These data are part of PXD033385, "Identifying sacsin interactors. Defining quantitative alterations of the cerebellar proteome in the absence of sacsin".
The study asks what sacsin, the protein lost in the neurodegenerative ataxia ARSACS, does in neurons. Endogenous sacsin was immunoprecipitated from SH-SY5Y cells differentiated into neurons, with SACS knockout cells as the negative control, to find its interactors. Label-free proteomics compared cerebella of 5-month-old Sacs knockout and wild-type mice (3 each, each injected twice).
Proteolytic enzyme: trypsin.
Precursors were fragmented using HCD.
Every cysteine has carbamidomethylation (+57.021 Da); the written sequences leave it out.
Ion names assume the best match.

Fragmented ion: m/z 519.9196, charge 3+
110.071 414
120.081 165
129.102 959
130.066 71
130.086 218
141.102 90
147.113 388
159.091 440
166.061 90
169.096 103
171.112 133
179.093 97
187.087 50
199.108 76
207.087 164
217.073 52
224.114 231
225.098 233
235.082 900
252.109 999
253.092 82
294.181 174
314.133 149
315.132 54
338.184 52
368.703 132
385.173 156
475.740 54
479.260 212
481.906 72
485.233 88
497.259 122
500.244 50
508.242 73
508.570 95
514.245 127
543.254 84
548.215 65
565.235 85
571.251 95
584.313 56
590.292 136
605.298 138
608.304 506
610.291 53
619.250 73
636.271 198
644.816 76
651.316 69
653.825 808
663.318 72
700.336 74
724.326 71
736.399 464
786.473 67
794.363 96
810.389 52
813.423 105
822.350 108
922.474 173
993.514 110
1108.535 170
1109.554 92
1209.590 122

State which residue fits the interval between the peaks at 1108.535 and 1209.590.
The separation is 101.055, consistent with threonine (T) at residue mass 101.048.

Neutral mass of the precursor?
1556.737 Da = 3 × (m/z − 1.00728).

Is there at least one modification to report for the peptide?
Negative.

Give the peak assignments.
imm. H at 110.071; imm. F at 120.081; y1-H2O at 129.102; y1-NH3 at 130.086; y1 at 147.113; imm. W at 159.091; internal PT-CO at 171.112; internal PT at 199.108; a2 at 224.114; b2-NH3 at 235.082; b2 at 252.109; y2 at 294.181; internal PTD at 314.133; internal EGQ at 315.132; y6^2 at 368.703; internal PTDA at 385.173; y4 at 479.260; y12^3 at 481.906; y8^2 at 497.259; prec-NH3^3 at 514.245; b5-NH3 at 548.215; b5 at 565.235; internal PTDAW at 571.251; y5-H2O at 590.292; y10^2 at 605.298; y5 at 608.304; b6-NH3 at 619.250; b6 at 636.271; y11-H2O^2 at 644.816; y11^2 at 653.825; y6 at 736.399; b7 at 822.350; y7 at 922.474; y8 at 993.514; y9 at 1108.535; y10 at 1209.590

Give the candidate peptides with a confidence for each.
NHPTDAWKEGQFK
Confidence: very strong, 99%